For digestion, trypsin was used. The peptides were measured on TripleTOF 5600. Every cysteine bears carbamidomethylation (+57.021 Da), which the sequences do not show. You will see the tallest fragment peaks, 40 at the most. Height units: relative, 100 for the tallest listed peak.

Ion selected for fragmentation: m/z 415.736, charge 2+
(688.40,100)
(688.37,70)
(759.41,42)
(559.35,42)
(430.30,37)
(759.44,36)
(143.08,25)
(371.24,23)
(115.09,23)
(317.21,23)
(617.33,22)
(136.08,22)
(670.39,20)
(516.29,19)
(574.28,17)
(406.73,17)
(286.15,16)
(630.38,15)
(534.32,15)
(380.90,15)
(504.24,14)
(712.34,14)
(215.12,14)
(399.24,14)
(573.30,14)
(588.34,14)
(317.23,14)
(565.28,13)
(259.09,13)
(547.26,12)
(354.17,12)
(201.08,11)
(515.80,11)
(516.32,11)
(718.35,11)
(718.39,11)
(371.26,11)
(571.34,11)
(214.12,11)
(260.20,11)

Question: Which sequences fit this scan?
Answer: AAEEIGIK
How sure: 0.99

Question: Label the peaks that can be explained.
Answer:
mz,ion
115.09,a2
143.08,b2
259.09,internal EE
260.20,y2
317.21,y3
406.73,precursor-18^2+
430.30,y4
559.35,y5
670.39,y6-18
688.40,y6
759.41,y7

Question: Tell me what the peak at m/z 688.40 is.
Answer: The ion y6 gives the peak at m/z 688.40; it corresponds to the last 6 residues (EEIGIK), charge 1+.

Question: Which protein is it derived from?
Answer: C-1-tetrahydrofolate synthase, cytoplasmic (MTHFD1, P11586), residues 59 to 66.

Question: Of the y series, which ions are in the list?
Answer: y2, y3, y4, y5, y6 and y7.